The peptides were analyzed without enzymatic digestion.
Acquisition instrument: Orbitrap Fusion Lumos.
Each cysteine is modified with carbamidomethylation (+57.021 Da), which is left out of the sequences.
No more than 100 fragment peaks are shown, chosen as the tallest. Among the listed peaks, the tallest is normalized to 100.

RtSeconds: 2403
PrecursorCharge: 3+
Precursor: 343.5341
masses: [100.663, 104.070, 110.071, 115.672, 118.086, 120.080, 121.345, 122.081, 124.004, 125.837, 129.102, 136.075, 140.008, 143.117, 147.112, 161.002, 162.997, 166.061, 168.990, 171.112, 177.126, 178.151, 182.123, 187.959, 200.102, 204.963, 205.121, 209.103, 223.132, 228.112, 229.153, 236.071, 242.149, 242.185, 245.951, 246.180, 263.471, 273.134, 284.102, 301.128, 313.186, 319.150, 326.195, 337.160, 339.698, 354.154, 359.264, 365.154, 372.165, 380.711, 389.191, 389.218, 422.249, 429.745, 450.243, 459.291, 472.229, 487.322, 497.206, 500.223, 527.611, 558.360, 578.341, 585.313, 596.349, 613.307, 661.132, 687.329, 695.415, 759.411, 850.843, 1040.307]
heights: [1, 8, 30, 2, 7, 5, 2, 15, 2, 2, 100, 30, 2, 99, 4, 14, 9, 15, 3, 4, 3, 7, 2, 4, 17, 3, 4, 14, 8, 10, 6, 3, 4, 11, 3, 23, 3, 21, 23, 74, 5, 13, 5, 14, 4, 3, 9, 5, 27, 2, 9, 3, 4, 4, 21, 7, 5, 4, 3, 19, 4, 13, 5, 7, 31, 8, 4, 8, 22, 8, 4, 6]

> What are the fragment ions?
y1 +V = 118.086; y2 +K = 246.180; y3 +L = 359.264; y4 +Q = 487.322; y5 +A = 558.360; y6 +H = 695.415; y7(2+) +Y = 429.745; b2 +GL = 171.112; y2-NH3 = 229.153; y6-NH3(2+) = 339.698; a2 = 143.117; int. AQL = 313.186; int. HAQ = 337.160; int. YHA = 372.165; int. HAQL = 450.243; int. YHAQ = 500.223; immonium H = 110.071; immonium Y = 136.075

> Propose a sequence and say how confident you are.
GLYHAQLKV
Assignment confidence: 99%